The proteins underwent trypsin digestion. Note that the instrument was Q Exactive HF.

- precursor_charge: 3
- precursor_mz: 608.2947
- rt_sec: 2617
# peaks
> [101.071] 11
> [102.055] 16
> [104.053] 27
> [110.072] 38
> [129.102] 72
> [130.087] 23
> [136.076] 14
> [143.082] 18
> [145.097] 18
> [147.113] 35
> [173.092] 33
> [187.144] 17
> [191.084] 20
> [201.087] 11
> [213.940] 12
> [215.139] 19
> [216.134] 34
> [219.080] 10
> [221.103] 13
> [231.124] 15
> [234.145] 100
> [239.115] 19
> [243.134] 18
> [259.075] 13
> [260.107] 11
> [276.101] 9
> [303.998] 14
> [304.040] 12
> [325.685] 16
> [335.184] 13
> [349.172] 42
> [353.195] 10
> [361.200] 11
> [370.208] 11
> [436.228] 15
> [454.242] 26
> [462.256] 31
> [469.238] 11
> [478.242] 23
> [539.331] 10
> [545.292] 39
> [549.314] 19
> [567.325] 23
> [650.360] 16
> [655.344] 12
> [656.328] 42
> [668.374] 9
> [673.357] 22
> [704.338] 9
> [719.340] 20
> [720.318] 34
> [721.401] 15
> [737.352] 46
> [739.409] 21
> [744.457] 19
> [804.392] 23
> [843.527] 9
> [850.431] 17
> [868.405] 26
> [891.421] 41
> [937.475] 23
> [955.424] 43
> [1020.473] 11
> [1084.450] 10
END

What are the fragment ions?
147.113 [y1 +K], 234.145 [y2 +S], 349.172 [y3 +D], 462.256 [y4 +L], 737.352 [y6 +QM(+15.99)], 955.424 [y8 +SM], 216.134 [b2 +SK], 353.195 [b3 +H], 454.242 [b4 +T], 567.325 [b5 +I], 668.374 [b6 +T], 739.409 [b7 +A], 370.208 [b7++], 478.242 [b9++ +ES], 129.102 [y1-H2O], 130.087 [y1-NH3], 545.292 [y5-CH4SO], 719.340 [y6-H2O], 720.318 [y6-NH3], 804.392 [y7-CH4SO], 891.421 [y8-CH4SO], 1020.473 [y9-CH4SO], 335.184 [b3-H2O], 436.228 [b4-H2O], 549.314 [b5-H2O], 650.360 [b6-H2O], 325.685 [b6-H2O++], 721.401 [b7-H2O], 361.200 [b7-H2O++], 937.475 [b9-H2O], 469.238 [b9-H2O++], 539.331 [a5], 145.097 [int TA-CO], 173.092 [int TA], 187.144 [int TI-CO], 191.084 [int SM-CO], 201.087 [int AE], 215.139 [int TI], 219.080 [int SM], 221.103 [int HT-H2O], 239.115 [int HT], 260.107 [int MQ], 276.101 [int QM(+15.99)], 101.071 [Imm-Q], 102.055 [Imm-E], 104.053 [Imm-M], 110.072 [Imm-H]

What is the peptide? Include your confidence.
1) SKHTITAESMQM(+15.99)LDSK	99%

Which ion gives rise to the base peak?
m/z 234.145 is due to y2, that is, the last 2 residues (SK), charge 1+.

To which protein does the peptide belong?
Single-stranded DNA-binding protein (ssb, A0AAI8ML66), residues 93 to 108.

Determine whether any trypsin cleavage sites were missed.
Number missed: 1, directly after K2.

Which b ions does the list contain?
b2, b3, b4, b5, b6, b7 and b9.